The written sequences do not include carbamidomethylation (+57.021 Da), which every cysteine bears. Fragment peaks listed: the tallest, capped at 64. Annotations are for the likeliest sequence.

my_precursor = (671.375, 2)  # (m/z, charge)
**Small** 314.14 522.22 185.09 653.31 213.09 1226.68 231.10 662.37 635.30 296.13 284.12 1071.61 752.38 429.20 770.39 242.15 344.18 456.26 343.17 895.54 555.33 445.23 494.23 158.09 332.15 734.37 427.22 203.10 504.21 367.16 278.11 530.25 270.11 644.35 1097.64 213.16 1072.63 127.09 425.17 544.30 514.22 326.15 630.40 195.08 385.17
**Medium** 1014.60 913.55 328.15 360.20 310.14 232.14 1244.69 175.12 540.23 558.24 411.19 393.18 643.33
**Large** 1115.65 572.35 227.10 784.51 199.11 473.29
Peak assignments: y(1) +R (175.12), y(2) +G (232.14), y(3) +Q (360.20), y(4) +L (473.29), y(5) +V (572.35), y(7) +LV (784.51), y(8) +E (913.55), y(9) +T (1014.60), y(10) +T (1115.65), y(11) +E (1244.69), b(2) +PE (227.10), b(3) +T (328.15), b(4) +T (429.20), b(5) +E (558.24), b(7) +LV (770.39), y(1)-NH3 (158.09), y(3)-NH3 (343.17), y(4)-NH3 (456.26), y(5)-NH3 (555.33), y(8)-H2O (895.54), y(10)-H2O (1097.64), y(11)-H2O (1226.68), b(3)-H2O (310.14), b(4)-H2O (411.19), b(5)-H2O (540.23), b(7)-H2O (752.38), a(2) (199.11), a(5) (530.25), precursor-H2O²⁺ (662.37), internal-TT-H2O (185.09), internal-TT (203.10), internal-ET-H2O (213.09), internal-LV (213.16), internal-ET (231.10), internal-LQ (242.15), internal-ETT-H2O (314.14), internal-ETT (332.15), internal-TEL (344.18), internal-TTEL (445.23)
Rank 1: PETTELVVLQGR
Probability: 0.99
Calculated mass: 1340.7300 Da | Protein's organism: Homo sapiens

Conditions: Organism of origin: Homo sapiens. Fragmentation = HCD.